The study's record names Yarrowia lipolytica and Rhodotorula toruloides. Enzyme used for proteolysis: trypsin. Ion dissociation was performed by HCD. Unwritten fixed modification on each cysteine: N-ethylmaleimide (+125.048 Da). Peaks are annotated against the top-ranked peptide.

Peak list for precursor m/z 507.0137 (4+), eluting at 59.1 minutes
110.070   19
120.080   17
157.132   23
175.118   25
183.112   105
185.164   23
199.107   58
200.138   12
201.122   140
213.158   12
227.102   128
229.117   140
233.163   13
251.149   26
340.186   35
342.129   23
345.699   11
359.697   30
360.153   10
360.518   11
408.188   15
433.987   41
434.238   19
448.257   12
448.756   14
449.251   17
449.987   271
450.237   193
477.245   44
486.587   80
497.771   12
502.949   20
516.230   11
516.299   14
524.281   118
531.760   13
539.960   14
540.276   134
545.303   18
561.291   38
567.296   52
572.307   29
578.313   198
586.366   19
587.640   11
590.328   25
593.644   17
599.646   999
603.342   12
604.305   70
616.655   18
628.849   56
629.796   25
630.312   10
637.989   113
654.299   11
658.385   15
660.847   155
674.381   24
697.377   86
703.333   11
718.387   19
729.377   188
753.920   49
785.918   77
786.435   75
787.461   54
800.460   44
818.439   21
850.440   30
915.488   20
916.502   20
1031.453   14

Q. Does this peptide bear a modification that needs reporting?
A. Yes: oxidation on M10.

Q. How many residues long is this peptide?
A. Residue count: 16.

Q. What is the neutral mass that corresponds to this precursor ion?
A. 2024.026 Da, found by subtracting 1.00728 from the m/z and multiplying the difference by 4.

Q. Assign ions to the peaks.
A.
  175.118 y1+
  540.276 y8++
  360.518 y8+++
  604.305 y9++
  660.847 y10++
  729.377 y11++
  486.587 y11+++
  785.918 y12++
  524.281 y12+++
  850.440 y13++
  567.296 y13+++
  599.646 y14+++
  449.987 y14++++
  637.989 y15+++
  229.117 b2+
  818.439 b7+
  531.760 y8-NH3++
  572.307 y9-CH4SO++
  628.849 y10-CH4SO++
  697.377 y11-CH4SO++
  753.920 y12-CH4SO++
  201.122 a2+
  199.107 PE-CO internal
  227.102 PE internal
  251.149 IH internal
  340.186 PEI internal
  342.129 DPE internal
  477.245 PEIH internal
  590.328 PEIHL internal
  718.387 PEIHLQ internal
  110.070 imm. H
  120.080 imm. F
  450.237 y14++++ M+1

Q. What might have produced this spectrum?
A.
#1 LDPEIHLQPM(ox)YRPPFR (0.99)